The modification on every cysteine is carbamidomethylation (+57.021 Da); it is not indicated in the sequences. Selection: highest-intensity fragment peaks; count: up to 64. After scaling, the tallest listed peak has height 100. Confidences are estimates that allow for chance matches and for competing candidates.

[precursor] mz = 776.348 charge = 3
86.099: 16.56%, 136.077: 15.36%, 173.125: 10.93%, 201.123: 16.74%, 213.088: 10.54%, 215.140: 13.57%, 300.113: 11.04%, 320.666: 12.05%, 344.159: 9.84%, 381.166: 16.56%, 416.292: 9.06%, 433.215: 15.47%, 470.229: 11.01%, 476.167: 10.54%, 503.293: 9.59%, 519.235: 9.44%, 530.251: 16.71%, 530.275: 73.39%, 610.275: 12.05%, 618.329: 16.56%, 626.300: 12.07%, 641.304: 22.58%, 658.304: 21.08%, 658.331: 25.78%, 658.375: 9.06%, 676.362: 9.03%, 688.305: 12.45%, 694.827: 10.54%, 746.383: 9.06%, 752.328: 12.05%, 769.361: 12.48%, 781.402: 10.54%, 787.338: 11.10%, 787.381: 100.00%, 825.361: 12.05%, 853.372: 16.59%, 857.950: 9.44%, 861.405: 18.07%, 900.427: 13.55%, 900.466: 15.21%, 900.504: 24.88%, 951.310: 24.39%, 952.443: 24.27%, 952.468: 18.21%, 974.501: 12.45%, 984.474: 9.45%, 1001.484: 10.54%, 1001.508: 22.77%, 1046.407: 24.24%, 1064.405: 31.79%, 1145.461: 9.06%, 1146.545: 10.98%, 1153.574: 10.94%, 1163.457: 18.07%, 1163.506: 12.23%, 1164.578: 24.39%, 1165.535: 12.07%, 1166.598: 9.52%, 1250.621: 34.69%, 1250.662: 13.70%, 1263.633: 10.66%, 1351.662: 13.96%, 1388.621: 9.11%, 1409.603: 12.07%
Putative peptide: STDGDSGSEDLVYTIEQPSNGR
Confidence in the match: 99%
Could also be: -
Formula: C94H147N27O42
Monoisotopic mass: 2326.0197 Da
Cleavages seen: 11 of 21
Neutral mass: 2326.022 Da
Order not fixed by the main ion series: S1-D5, S6-E9, S19-R22
Peak labels:
86.099: 16.56% = immonium L/I, 136.077: 15.36% = immonium Y, 173.125: 10.93% = unknown, 201.123: 16.74% = unknown, 213.088: 10.54% = unknown, 215.140: 13.57% = int(TI), 300.113: 11.04% = unknown, 320.666: 12.05% = y(6)-H2O++, 344.159: 9.84% = unknown, 381.166: 16.56% = unknown, 416.292: 9.06% = unknown, 433.215: 15.47% = y(4), 470.229: 11.01% = unknown, 476.167: 10.54% = b(5), 503.293: 9.59% = unknown, 519.235: 9.44% = unknown, 530.251: 16.71% = unknown, 530.275: 73.39% = y(5), 610.275: 12.05% = unknown, 618.329: 16.56% = unknown, 626.300: 12.07% = unknown, 641.304: 22.58% = y(6)-NH3, 658.304: 21.08% = unknown, 658.331: 25.78% = y(6), 658.375: 9.06% = unknown, 676.362: 9.03% = unknown, 688.305: 12.45% = unknown, 694.827: 10.54% = unknown, 746.383: 9.06% = y(13)++, 752.328: 12.05% = unknown, 769.361: 12.48% = y(7)-H2O, 781.402: 10.54% = unknown, 787.338: 11.10% = unknown, 787.381: 100.00% = y(7), 825.361: 12.05% = unknown, 853.372: 16.59% = unknown, 857.950: 9.44% = unknown, 861.405: 18.07% = unknown, 900.427: 13.55% = unknown, 900.466: 15.21% = y(8), 900.504: 24.88% = unknown, 951.310: 24.39% = b(10), 952.443: 24.27% = unknown, 952.468: 18.21% = unknown, 974.501: 12.45% = unknown, 984.474: 9.45% = y(9)-NH3, 1001.484: 10.54% = unknown, 1001.508: 22.77% = y(9), 1046.407: 24.24% = b(11)-H2O, 1064.405: 31.79% = b(11), 1145.461: 9.06% = b(12)-H2O, 1146.545: 10.98% = y(10)-H2O, 1153.574: 10.94% = unknown, 1163.457: 18.07% = b(12), 1163.506: 12.23% = unknown, 1164.578: 24.39% = y(10), 1165.535: 12.07% = unknown, 1166.598: 9.52% = unknown, 1250.621: 34.69% = unknown, 1250.662: 13.70% = unknown, 1263.633: 10.66% = y(11), 1351.662: 13.96% = unknown, 1388.621: 9.11% = unknown, 1409.603: 12.07% = b(14)-H2O

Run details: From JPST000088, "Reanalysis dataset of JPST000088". Organism: Homo sapiens. Peptides were generated by digestion with trypsin. These spectra were measured on TripleTOF 5600.